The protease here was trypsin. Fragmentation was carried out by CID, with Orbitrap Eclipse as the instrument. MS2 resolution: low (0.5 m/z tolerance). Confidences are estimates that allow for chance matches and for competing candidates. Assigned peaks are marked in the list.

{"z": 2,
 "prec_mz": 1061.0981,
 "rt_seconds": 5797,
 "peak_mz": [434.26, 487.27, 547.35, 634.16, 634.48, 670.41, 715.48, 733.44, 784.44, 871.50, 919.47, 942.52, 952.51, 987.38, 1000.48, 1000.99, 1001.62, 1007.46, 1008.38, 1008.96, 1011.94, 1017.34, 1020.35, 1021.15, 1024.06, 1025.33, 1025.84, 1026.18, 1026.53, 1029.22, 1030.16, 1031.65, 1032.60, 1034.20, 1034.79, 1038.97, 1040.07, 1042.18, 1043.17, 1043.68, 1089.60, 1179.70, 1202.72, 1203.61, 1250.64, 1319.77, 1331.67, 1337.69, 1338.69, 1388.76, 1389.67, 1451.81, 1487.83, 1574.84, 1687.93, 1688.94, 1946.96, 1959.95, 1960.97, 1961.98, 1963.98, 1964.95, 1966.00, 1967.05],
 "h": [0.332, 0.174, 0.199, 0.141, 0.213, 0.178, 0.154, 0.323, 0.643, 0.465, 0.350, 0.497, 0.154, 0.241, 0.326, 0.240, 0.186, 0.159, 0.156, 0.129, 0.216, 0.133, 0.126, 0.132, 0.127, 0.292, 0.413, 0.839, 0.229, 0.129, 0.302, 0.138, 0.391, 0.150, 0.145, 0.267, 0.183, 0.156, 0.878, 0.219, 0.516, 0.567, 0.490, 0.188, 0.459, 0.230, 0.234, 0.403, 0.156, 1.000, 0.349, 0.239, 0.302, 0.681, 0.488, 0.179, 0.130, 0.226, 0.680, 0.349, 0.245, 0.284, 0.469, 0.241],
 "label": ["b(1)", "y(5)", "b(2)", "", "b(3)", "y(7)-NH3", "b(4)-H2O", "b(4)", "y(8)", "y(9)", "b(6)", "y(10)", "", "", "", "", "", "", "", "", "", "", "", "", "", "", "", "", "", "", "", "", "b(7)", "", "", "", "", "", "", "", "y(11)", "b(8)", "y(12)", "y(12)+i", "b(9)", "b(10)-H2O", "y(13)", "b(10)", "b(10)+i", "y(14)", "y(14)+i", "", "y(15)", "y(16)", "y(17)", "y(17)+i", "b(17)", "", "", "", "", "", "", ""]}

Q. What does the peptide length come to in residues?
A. It contains 18 residues.

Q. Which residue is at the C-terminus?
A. R, arginine.

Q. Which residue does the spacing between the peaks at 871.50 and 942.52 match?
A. Taking the difference yields 71.02, in agreement with alanine (A), residue mass 71.04.

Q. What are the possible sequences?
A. (+304.21)-ELSVGELFASPTVAGLAR (confident, 99%)

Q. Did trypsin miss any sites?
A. None present.